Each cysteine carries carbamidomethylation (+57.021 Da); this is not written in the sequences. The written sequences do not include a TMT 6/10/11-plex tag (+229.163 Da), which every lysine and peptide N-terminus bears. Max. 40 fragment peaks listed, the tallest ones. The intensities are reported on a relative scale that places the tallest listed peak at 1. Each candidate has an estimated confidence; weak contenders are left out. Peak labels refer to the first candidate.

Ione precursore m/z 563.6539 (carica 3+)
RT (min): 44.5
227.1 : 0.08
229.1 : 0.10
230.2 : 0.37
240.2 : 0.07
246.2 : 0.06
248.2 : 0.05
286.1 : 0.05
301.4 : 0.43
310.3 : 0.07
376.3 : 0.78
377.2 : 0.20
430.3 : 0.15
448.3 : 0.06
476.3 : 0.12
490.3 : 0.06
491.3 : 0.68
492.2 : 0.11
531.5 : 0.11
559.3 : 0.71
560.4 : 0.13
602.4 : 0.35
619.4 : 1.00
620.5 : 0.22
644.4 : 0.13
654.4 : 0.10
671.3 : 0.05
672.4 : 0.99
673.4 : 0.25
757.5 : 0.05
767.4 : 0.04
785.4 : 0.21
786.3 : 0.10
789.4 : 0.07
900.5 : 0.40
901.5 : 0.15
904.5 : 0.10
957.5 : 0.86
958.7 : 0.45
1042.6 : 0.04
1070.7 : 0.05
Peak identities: 376.3 -> y1 +K | 491.3 -> y2 +D | 246.2 -> y2++ | 619.4 -> y3 +Q | 310.3 -> y3++ | 789.4 -> y5 +GI | 904.5 -> y6 +D | 301.4 -> b1 +A | 430.3 -> b2 +E | 559.3 -> b3 +E | 672.4 -> b4 +L | 785.4 -> b5 +L | 900.5 -> b6 +D | 957.5 -> b7 +G | 1070.7 -> b8 +I | 602.4 -> y3-NH3 | 654.4 -> b4-H2O | 644.4 -> a4 | 757.5 -> a5 | 1042.6 -> a8 | 377.2 -> y1 isotope | 492.2 -> y2 isotope | 560.4 -> b3 isotope | 620.5 -> y3 isotope | 673.4 -> b4 isotope | 786.3 -> b5 isotope | 901.5 -> b6 isotope | 958.7 -> b7 isotope
Call: AEELLDGIQDK - 99%
Chemical formula: C68[13C]8H127N15[15N]2O25
Mass error: +0.0 ppm
Share of listed intensity explained: 89%
Backbone bonds with an ion: 10 of 10
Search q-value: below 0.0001
Protein match: N-acetylneuraminate lyase (Npl, Q9DCJ9)
Residues: 155-165
Organism: Mus musculus
Order taken from the database: none

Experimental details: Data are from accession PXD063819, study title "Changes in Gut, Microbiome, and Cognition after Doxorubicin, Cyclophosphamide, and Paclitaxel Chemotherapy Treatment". The sample material stems from Mus musculus. Protease for the digest: trypsin. The data come from Orbitrap Eclipse. Low-resolution MS/MS; allow 0.5 m/z on fragment masses.